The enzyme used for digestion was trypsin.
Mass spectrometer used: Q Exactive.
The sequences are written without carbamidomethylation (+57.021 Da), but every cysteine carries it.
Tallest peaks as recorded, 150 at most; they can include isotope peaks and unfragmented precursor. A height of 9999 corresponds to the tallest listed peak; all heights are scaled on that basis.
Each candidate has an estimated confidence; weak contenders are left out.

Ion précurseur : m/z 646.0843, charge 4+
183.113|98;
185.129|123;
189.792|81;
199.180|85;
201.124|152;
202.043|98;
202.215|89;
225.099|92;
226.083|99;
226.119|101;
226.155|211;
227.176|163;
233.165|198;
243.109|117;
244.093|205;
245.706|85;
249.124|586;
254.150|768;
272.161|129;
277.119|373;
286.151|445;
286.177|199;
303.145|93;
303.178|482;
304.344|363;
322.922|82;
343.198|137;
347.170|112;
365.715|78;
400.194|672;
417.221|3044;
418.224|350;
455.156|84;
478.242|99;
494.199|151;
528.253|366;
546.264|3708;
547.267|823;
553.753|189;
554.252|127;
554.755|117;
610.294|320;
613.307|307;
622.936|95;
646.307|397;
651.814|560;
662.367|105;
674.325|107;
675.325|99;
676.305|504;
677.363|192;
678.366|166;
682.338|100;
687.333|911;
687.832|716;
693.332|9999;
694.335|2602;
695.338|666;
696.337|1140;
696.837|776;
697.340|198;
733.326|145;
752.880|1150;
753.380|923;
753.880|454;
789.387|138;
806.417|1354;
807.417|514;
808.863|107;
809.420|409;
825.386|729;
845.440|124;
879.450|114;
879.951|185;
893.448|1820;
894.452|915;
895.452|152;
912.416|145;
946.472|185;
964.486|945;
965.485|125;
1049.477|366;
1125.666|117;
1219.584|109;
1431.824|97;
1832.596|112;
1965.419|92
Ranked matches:
#1 GADVNRPDSHGITALLASIFENQR (secure, 99%)
Molecular formula: C110H177N35O37
Theoretical neutral mass: 2580.3045 Da
Error: +1.4 ppm
Intensity explained: 92%
Cleavages seen: 16 of 23
Observed mass: 2580.308 Da
Fragment annotation:
m/z 303.18: y2
m/z 417.22: y3
m/z 546.26: y4
m/z 693.33: y5
m/z 347.17: y5^2
m/z 806.42: y6
m/z 893.45: y7
m/z 964.49: y8
m/z 244.09: b3
m/z 613.31: b6
m/z 825.39: b8
m/z 912.42: b9
m/z 1049.48: b10
m/z 553.75: b11^2
m/z 1219.58: b12
m/z 610.29: b12^2
m/z 696.34: b14^2
m/z 752.88: b15^2
m/z 809.42: b16^2
m/z 286.15: y2-NH3
m/z 400.19: y3-NH3
m/z 528.25: y4-H2O
m/z 676.31: y5-NH3
m/z 789.39: y6-NH3
m/z 946.47: y8-H2O
m/z 226.08: b3-H2O
m/z 651.81: b13-H2O^2
m/z 687.33: b14-H2O^2
m/z 879.45: b18-H2O^2
m/z 879.95: b18-NH3^2
m/z 183.11: int(SI-H2O)
m/z 185.13: int(AL)
m/z 199.18: int(LL-CO)
m/z 201.12: int(SI)
m/z 225.10: int(SH)
m/z 227.18: int(LL)
m/z 243.11: int(NQ)
m/z 249.12: int(FE-CO)
m/z 254.15: int(GIT-H2O)
m/z 272.16: int(GIT)
m/z 277.12: int(FE)
m/z 286.18: int(ITA)
m/z 343.20: int(GITA)
m/z 494.20: int(PDSHG)
m/z 418.22: y3+i
m/z 547.27: y4+i
m/z 554.25: b11^2+i
m/z 554.76: b11^2+2i
m/z 687.83: b14-H2O^2+i
m/z 694.34: y5+i
m/z 695.34: y5+2i
m/z 696.84: b14^2+i
m/z 697.34: b14^2+2i
m/z 753.38: b15^2+i
m/z 753.88: b15^2+2i
m/z 807.42: y6+i
m/z 894.45: y7+i
m/z 895.45: y7+2i
m/z 965.49: y8+i